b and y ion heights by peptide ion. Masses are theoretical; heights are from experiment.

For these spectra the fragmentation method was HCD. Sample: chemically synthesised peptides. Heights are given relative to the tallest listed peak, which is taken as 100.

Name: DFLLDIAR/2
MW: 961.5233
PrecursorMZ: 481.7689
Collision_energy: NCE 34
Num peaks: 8
175.119 47 y(1)
246.156 6 y(2)
263.103 64 b(2)
359.240 52 y(3)
376.187 7 b(3)
474.267 64 y(4)
587.351 100 y(5)
700.435 86 y(6)

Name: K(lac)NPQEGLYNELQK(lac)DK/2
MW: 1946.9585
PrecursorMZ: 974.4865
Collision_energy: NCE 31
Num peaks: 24
147.113 11 y(1)
262.140 22 y(2)
315.166 65 b(2)
412.219 6 b(3)
462.256 28 y(3)
540.278 9 b(4)
555.277 3 y(8)²⁺
590.314 31 y(4)
623.291 3 b(10)²⁺
669.320 8 b(5)
703.398 24 y(5)
817.407 100 y(13)²⁺
832.441 11 y(6)
839.426 4 b(7)
946.484 56 y(7)
1002.489 5 b(8)
1109.547 41 y(8)
1116.532 1 b(9)
1222.631 12 y(9)
1279.653 53 y(10)
1408.695 36 y(11)
1536.754 3 y(12)
1633.807 31 y(13)
1747.850 1 y(14)

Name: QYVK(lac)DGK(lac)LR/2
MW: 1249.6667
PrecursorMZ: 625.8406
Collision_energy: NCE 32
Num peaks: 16
175.119 25 y(1)
288.203 11 y(2)
292.129 25 b(2)
391.198 17 b(3)
430.745 22 y(6)²⁺
480.280 9 y(7)²⁺
488.319 4 y(3)
545.341 66 y(4)
561.811 2 y(8)²⁺
591.314 2 b(4)
660.367 100 y(5)
706.341 2 b(5)
860.484 90 y(6)
959.552 59 y(7)
963.478 1 b(7)
1122.615 6 y(8)

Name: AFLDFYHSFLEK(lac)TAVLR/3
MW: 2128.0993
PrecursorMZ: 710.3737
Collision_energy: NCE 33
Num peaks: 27
175.119 37 y(1)
219.113 83 b(2)
288.203 18 y(2)
332.197 6 b(3)
380.240 3 y(6)²⁺
387.271 24 y(3)
458.309 43 y(4)
559.356 97 y(5)
686.883 46 y(11)²⁺
757.356 3 b(6)
759.472 59 y(6)
768.414 13 y(12)²⁺
841.949 14 y(13)²⁺
888.515 61 y(7)
894.414 6 b(7)
899.462 38 y(14)²⁺
956.004 50 y(15)²⁺
981.446 10 b(8)
1001.599 42 y(8)
1029.538 6 y(16)²⁺
1128.515 6 b(9)
1148.667 49 y(9)
1235.699 100 y(10)
1241.599 5 b(10)
1370.642 11 b(11)
1372.758 31 y(11)
1535.822 5 y(12)

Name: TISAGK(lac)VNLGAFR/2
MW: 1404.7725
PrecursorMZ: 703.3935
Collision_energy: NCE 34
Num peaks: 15
175.119 29 y(1)
215.139 26 b(2)
302.171 14 b(3)
322.187 7 y(2)
393.224 2 y(3)
450.246 16 y(4)
563.330 8 y(5)
616.338 3 b(12)²⁺
677.373 31 y(6)
776.441 54 y(7)
976.557 12 y(8)
1033.579 46 y(9)
1104.616 20 y(10)
1191.648 100 y(11)
1231.668 3 b(12)

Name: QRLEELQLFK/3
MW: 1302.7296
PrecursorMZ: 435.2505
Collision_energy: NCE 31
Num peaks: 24
143.087 7 b(2)²⁺
147.113 88 y(1)
199.629 3 b(3)²⁺
204.136 5 y(3)²⁺
264.150 19 b(4)²⁺
285.167 12 b(2)
294.181 81 y(2)
324.708 18 y(5)²⁺
328.672 7 b(5)²⁺
385.214 7 b(6)²⁺
398.251 2 b(3)
407.265 70 y(3)
449.243 3 b(7)²⁺
505.785 2 b(8)²⁺
527.294 43 b(4)
535.324 45 y(4)
648.408 36 y(5)
656.336 100 b(5)
769.420 24 b(6)
777.451 8 y(6)
897.479 3 b(7)
906.493 3 y(7)
1010.563 2 b(8)
1019.577 1 y(8)

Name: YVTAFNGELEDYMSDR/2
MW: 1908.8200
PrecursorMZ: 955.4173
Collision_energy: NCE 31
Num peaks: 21
175.119 65 y(1)
263.139 75 b(2)
290.146 14 y(2)
364.187 66 b(3)
377.178 33 y(3)
435.224 13 b(4)
508.218 11 y(4)
579.243 4 y(9)²⁺
582.292 6 b(5)
671.282 91 y(5)
696.335 7 b(6)
786.309 42 y(6)
915.351 64 y(7)
1028.435 83 y(8)
1124.526 1 b(10)
1157.478 33 y(9)
1214.499 100 y(10)
1328.542 98 y(11)
1475.611 59 y(12)
1546.648 30 y(13)
1647.696 27 y(14)

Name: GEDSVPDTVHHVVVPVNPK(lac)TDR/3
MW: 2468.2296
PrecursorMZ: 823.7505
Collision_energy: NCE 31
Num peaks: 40
175.119 30 y(1)
187.071 52 b(2)
290.146 1 y(2)
302.098 27 b(3)
344.685 3 y(5)²⁺
389.130 38 b(4)
401.706 3 y(6)²⁺
451.241 1 y(7)²⁺
488.199 11 b(5)
499.767 11 y(8)²⁺
549.301 2 y(9)²⁺
585.251 1 b(6)
587.760 1 b(11)²⁺
637.294 6 b(12)²⁺
686.828 5 b(13)²⁺
688.362 31 y(5)
716.899 3 y(12)²⁺
736.362 4 b(14)²⁺
784.889 1 b(15)²⁺
785.428 16 y(13)²⁺
802.405 21 y(6)
834.963 1 y(14)²⁺
901.474 3 y(7)
943.000 1 y(16)²⁺
991.526 100 y(17)²⁺
998.527 77 y(8)
1041.061 7 y(18)²⁺
1084.577 7 y(19)²⁺
1090.553 1 b(20)²⁺
1097.595 21 y(9)
1142.090 5 y(20)²⁺
1174.512 1 b(11)
1196.663 28 y(10)
1206.611 1 y(21)²⁺
1273.581 1 b(12)
1295.732 23 y(11)
1372.649 2 b(13)
1432.791 17 y(12)
1471.718 2 b(14)
1769.966 1 y(15)

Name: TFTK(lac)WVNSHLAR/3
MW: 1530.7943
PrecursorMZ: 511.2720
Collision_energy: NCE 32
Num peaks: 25
175.119 52 y(1)
246.156 35 y(2)
248.653 23 y(4)²⁺
249.123 70 b(2)
292.169 6 y(5)²⁺
349.191 23 y(6)²⁺
359.240 40 y(3)
398.725 32 y(7)²⁺
418.221 7 b(6)²⁺
475.243 14 b(7)²⁺
491.764 52 y(8)²⁺
496.299 29 y(4)
518.759 1 b(8)²⁺
550.287 6 b(4)
583.331 45 y(5)
591.823 48 y(9)²⁺
642.346 39 y(10)²⁺
679.349 38 b(11)²⁺
697.374 75 y(6)
715.881 7 y(11)²⁺
736.366 6 b(5)
796.442 91 y(7)
835.435 1 b(6)
982.522 100 y(8)
1182.638 3 y(9)